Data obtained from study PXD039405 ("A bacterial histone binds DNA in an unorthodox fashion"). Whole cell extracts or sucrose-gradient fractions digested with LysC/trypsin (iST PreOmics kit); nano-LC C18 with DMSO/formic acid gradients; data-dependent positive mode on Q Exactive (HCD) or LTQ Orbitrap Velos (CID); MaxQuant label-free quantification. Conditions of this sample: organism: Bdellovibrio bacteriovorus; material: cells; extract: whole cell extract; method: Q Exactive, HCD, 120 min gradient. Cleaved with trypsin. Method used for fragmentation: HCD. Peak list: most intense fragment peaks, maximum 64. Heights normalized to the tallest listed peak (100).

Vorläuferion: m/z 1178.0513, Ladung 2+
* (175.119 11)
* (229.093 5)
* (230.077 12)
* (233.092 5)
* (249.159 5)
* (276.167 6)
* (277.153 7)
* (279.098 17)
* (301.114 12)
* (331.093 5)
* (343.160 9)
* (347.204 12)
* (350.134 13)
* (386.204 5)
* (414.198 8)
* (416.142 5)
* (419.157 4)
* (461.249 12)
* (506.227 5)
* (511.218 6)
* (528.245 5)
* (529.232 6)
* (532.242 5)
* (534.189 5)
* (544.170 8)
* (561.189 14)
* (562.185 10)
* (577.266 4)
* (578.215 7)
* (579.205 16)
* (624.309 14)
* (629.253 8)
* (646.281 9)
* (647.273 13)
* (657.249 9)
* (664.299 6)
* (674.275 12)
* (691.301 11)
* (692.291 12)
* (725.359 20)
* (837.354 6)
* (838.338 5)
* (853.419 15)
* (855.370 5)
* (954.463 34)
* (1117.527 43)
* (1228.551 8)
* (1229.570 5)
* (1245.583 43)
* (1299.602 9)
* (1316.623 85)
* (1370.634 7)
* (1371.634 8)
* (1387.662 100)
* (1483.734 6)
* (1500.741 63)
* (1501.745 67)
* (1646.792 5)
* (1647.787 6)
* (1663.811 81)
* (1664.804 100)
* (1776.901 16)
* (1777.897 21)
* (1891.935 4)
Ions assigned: y1 175.12, internal NN 229.09, internal IY-CO 249.16, y2 276.17, internal IY 277.15, b2 279.10, internal DAN 301.11, y3 347.20, b3 350.13, y4 461.25, b5-NH3 561.19, b5 578.22, y5 624.31, b6-NH3 674.28, b6 691.30, y6 725.36, y7 853.42, y8 954.46, y9 1117.53, y10-NH3 1228.55, y10 1245.58, y11-NH3 1299.60, y11 1316.62, y12-NH3 1370.63, y12-NH3+i 1371.63, y12 1387.66, y13 1500.74, y13+i 1501.75, y14-NH3 1646.79, y14-NH3+i 1647.79, y14 1663.81, y14+i 1664.80, y15 1776.90, y15+i 1777.90
Peptide call: YDANNIYLAAQYTQTYNATR at M+1 0.90
Modifications: none; Molecular formula: C104H152N28O35; Explained intensity: 81%; Bond coverage: 17 of 19; Observed mass: 2354.088 Da (M+1 peak); Order not fixed by the main ion series: Y1-D2